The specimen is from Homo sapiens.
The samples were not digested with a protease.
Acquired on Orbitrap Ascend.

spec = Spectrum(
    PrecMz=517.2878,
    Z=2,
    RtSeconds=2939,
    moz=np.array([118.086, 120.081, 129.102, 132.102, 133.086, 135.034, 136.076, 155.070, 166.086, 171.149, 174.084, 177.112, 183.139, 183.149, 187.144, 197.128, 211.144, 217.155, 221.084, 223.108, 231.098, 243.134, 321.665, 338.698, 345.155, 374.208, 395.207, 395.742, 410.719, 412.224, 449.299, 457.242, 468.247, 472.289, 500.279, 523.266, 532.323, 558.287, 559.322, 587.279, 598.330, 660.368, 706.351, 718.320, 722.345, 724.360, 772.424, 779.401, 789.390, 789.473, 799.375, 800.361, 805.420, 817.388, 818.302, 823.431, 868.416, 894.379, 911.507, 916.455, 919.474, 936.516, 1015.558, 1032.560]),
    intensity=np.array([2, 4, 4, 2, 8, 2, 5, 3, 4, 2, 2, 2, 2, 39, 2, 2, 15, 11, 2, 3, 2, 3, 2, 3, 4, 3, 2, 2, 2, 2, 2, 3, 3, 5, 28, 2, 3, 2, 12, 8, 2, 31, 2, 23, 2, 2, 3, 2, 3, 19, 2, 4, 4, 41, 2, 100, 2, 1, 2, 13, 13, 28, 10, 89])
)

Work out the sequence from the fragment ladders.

The precursor sits at m/z 517.2878 with charge 2+, so the neutral mass is 1032.561 Da.

With water plus a proton (19.018) as the starting point, the y ladder from the C-terminus reads:
y1 118.086: +99.068 = V
y 472.289: +354.203 = a gap that this step does not resolve
y 559.322: +87.033 = S
y 660.368: +101.046 = T
y 823.431: +163.063 = Y
y 936.516: +113.085 = L/I
From: last y ion; to: whole peptide (MH+); difference: 97.05 = P

b ions read from the N-terminal end; the starting point is a proton (1.007):
b2 211.144: +210.137 = a gap that may be L/I + P (this step gives no order)
b3 374.208: +163.064 = Y

Sequence with mass gaps: PLYTS{354.203}V. Leu and Ile weigh the same, so both are written L.

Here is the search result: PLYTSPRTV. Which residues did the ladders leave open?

PRT weighs 354.202, for the gap of 354.203.
Calculated mass 1032.560 Da; observed 1032.561 Da.

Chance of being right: 98%
Interpreted peaks:
823.431	y7
183.149	a2
660.368	y6
936.516	y8
211.144	b2
559.322	y5
136.076	immonium Y
472.289	y4
805.420	y7-H2O
457.242	b4-H2O
374.208	b3
118.086	y1
412.224	y7++